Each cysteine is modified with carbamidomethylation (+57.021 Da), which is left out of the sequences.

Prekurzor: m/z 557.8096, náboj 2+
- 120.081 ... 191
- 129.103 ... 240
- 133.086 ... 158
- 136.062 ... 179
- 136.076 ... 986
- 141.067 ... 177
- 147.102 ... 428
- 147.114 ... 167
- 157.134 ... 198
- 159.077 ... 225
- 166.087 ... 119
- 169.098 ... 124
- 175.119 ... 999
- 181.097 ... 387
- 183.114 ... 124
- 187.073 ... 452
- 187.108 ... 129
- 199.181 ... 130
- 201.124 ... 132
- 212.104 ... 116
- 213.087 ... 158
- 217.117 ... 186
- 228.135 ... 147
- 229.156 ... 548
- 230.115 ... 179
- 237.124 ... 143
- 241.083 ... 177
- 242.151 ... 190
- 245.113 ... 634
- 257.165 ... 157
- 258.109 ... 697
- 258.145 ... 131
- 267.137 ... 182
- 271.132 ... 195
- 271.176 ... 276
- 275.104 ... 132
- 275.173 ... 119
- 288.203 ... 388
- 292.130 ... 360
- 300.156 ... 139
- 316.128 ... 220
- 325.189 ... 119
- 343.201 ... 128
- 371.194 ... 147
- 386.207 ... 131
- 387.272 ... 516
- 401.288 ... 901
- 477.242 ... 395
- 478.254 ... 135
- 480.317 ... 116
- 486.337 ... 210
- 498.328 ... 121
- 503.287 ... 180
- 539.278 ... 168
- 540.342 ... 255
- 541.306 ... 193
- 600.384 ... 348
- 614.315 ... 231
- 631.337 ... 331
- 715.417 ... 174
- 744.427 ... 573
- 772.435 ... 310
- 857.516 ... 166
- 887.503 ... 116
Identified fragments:
- 129.103: y1-H2O
- 147.114: y1
- 159.077: a2
- 187.073: b2
- 230.115: a3
- 258.109: b3
- 258.145: y2-NH3
- 275.173: y2
- 300.156: int(DAL)
- 343.201: a4
- 371.194: b4
- 386.207: y3-H2O
- 503.287: y4
- 614.315: y5-NH3
- 631.337: y5
- 744.427: y6
- 857.516: y7
Proposed peptide: ADALIQVEQK (confidence 0.99)
Molecular formula: C48H83N13O17 | Error: +1.5 ppm | Matched intensity: 25% | Neutral mass: 1113.605 Da | Order taken from the database: A1-D2, V7-E8

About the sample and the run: Digest: trypsin. Instrument = Orbitrap Exploris 240; fragmentation = HCD.